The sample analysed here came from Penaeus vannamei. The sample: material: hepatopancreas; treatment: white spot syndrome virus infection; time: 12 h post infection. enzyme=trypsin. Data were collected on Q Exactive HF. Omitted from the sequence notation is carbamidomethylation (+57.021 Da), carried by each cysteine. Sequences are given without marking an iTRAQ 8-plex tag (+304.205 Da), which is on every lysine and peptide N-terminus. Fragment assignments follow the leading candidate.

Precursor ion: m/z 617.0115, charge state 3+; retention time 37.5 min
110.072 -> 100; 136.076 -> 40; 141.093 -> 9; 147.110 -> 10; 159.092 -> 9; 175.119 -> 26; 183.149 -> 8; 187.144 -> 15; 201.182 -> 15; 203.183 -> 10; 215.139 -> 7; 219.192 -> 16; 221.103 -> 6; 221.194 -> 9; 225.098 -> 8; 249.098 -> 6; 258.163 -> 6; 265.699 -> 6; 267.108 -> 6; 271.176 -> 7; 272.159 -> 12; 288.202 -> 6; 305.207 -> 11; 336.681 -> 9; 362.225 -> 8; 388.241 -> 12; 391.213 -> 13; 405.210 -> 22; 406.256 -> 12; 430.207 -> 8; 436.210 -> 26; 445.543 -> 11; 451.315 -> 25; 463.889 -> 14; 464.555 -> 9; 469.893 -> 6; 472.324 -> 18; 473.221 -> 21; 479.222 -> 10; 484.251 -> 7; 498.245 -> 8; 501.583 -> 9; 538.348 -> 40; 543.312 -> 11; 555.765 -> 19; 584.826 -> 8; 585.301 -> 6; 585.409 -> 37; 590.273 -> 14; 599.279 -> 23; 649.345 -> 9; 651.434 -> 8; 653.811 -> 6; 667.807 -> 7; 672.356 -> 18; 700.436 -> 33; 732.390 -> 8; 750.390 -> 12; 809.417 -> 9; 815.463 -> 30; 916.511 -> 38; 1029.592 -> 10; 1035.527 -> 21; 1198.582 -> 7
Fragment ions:
ion	m/z
imm Y	136.076
y1	451.315
y2	538.348
b4	649.345
y3	651.434
b5-18	732.390
b5	750.390
b8	1035.527
b9	1198.582
Putative peptide: GTGETLGDYISK - 0.99
PTMs: only the fixed ones
Elemental formula: C67[13C]14H133N19[15N]2O27
Theoretical neutral mass: 1848.0090 Da
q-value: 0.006
Source protein: Mannose-6-phosphate isomerase (C7M84_004860, A0A3R7SV40)
Position in protein: 57-68
Taxon: Penaeus vannamei
Observed mass: 1848.013 Da